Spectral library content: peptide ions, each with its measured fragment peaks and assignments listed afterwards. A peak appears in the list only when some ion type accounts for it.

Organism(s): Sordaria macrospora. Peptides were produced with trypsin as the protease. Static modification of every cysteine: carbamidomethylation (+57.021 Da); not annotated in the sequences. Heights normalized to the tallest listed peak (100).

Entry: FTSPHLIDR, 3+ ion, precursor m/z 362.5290
86.097/4% L/I immonium
110.071/12% H immonium
112.087/2% R-NH3 immonium
120.081/100% F immonium
157.097/3% internal SP-CO
161.092/7% internal TS-CO
175.119/14% y1+
185.092/2% internal SP
189.086/3% internal TS
207.124/3% internal PH-CO
221.129/9% a2+
223.155/4% internal HL-CO
235.118/13% internal PH
249.124/2% b2+
251.150/6% internal HL
273.120/2% y2-NH3+
290.147/3% y2+
327.190/22% y5++
375.716/17% y6++
403.229/16% y3+
410.229/1% y7-H2O++
419.233/2% y7++
516.314/35% y4+
653.372/15% y5+
750.426/12% y6+
Reliability: 99%